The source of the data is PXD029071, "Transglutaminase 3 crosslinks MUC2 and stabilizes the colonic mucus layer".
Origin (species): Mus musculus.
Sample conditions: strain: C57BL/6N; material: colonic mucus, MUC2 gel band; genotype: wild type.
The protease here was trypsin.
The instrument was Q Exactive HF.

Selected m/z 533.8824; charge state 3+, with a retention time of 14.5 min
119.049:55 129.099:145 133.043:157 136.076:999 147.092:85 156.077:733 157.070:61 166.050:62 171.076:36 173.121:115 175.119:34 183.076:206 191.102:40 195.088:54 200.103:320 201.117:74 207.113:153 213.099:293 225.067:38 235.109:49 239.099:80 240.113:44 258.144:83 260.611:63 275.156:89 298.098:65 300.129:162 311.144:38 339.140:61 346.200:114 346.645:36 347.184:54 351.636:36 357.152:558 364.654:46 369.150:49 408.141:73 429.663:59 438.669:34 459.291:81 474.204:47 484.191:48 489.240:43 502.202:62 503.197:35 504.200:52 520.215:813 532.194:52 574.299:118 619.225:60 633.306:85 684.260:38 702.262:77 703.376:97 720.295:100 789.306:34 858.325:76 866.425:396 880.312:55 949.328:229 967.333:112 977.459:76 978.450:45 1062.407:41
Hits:
1. YAC[Carbamidomethyl]HSTC[Carbamidomethyl]SIYGSGH | 0.99
Modified residues: carbamidomethylation on C3 and carbamidomethylation on C7
Theoretical neutral mass: 1598.6242 Da
Precursor error: +0.7 ppm
Bonds covered: 10 of 13
Organism: Mus musculus
Neutral mass: 1598.625 Da
Order not shown by the fragments: Y1-A2, C3-H4, T6-C7
Assigned peaks: C(cam) immonium (133.043), Y immonium (136.076), y1 (156.077), y2-H2O (195.088), a2 (207.113), y2 (213.099), b2 (235.109), y5 2+ (260.611), C[Carbamidomethyl]H internal (298.098), y3 (300.129), y4-H2O (339.140), b6-H2O 2+ (351.636), y4 (357.152), y5-H2O (502.202), a4 (504.200), y5 (520.215), b4 (532.194), b5 (619.225), y6 (633.306), b6-H2O (702.262), b7 (880.312), b8-H2O (949.328), b8 (967.333), b9-H2O (1062.407)